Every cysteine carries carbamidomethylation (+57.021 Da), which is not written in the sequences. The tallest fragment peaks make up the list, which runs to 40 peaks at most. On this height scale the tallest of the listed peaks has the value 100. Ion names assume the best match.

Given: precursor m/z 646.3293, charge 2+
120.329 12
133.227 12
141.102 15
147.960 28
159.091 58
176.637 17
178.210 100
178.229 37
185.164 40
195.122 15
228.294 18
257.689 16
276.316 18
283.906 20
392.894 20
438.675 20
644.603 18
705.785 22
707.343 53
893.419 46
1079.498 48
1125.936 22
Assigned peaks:
- W immonium, 159.09
- a2, 185.16
- y5, 707.34
- y6, 893.42
- y7, 1079.50
Call: VLWWYYFSK
Confidence in the match: 90%
Other candidates: none close
Error: +0.2 ppm
Neutral mass: 1290.644 Da

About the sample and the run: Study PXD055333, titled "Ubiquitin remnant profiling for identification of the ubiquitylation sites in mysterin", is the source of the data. This sample is of Homo sapiens origin. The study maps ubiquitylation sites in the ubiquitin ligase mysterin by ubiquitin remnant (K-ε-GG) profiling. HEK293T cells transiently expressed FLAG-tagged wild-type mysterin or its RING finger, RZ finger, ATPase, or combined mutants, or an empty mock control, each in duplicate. The sample: strain: HEK293T; material: cells; extract: K-ε-GG ubiquitin remnant peptide enrichment. The enzyme used for digestion was trypsin. Spectra were recorded on Orbitrap Fusion Lumos using HCD fragmentation.